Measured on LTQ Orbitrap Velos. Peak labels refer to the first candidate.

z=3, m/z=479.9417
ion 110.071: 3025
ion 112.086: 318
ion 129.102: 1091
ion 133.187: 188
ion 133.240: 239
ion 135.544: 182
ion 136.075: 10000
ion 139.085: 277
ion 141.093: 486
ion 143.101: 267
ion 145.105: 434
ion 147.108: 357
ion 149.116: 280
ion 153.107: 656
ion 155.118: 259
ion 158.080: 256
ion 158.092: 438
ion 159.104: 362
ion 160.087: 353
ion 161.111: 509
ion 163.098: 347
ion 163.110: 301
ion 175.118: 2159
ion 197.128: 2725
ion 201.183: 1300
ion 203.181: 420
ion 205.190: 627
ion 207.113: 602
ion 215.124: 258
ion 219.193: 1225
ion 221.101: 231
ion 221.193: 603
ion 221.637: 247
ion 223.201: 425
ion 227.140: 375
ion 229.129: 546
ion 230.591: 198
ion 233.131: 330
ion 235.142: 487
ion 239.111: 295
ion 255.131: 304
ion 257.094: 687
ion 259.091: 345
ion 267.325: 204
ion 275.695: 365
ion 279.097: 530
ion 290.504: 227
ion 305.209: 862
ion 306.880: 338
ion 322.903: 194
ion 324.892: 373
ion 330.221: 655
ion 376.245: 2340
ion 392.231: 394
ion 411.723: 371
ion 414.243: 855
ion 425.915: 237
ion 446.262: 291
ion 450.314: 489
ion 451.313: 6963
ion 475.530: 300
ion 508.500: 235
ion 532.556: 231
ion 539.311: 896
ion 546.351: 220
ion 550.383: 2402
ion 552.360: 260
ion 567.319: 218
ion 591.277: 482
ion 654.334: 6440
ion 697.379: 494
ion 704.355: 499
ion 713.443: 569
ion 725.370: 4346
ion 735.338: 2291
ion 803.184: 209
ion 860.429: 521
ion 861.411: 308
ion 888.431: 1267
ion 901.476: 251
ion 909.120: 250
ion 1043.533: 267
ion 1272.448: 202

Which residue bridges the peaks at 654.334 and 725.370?
The interval measures 71.036 and matches alanine (A), residue mass 71.037.

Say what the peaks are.
ion	m/z
immonium Y	136.075
y1	451.313
b3	654.334
b4	725.370
y2	550.383
b1	376.245
b5	888.431
b2	539.311
intact tag	305.209
y3	713.443
YD internal	279.097
a5	860.429
a4	697.379
y2++	275.695

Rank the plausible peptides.
1. (itraq8)-AYDAYVK(itraq8) (confidence 99%)

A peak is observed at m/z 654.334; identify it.
m/z 654.334, ion b3, the first 3 residues (AYD), charge 1+.

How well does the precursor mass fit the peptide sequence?
Computed m/z 479.9448, giving -6.4 ppm error.